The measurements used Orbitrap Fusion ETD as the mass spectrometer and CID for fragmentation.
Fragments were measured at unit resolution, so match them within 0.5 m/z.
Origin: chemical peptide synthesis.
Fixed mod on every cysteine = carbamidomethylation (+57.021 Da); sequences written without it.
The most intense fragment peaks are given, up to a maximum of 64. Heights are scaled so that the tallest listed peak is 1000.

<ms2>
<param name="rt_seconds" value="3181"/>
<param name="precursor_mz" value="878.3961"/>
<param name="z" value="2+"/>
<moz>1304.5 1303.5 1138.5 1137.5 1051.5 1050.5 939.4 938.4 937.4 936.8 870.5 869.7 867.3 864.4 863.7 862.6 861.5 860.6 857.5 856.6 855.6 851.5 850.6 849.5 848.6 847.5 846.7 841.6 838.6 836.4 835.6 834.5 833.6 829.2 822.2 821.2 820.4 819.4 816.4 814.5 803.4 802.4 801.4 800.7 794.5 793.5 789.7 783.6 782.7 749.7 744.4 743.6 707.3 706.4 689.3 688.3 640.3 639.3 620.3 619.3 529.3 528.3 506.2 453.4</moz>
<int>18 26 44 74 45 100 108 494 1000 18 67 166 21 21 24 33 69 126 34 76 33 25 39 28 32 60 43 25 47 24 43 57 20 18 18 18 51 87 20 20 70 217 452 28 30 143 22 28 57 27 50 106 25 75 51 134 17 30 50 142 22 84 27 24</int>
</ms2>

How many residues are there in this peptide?
The peptide has 14 residues.

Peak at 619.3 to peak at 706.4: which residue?
A residue mass of 87.0, that of serine (S), matches the observed gap of 87.1.

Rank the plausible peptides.
  [-17.0265]-QFSCLSLPSNWDYR	99%

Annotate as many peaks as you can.
  453.4 y3+
  639.3 y4+
  937.4 y7+
  1050.5 y8+
  1137.5 y9+
  506.2 b4+
  619.3 b5+
  706.4 b6+
  819.4 b7+
  1303.5 b11+
  688.3 b6-H2O+
  801.4 b7-H2O+
  869.7 parent-H2O++
  620.3 b5+ M+1
  707.3 b6+ M+1
  820.4 b7+ M+1
  938.4 y7+ M+1
  1051.5 y8+ M+1
  1138.5 y9+ M+1
  1304.5 b11+ M+1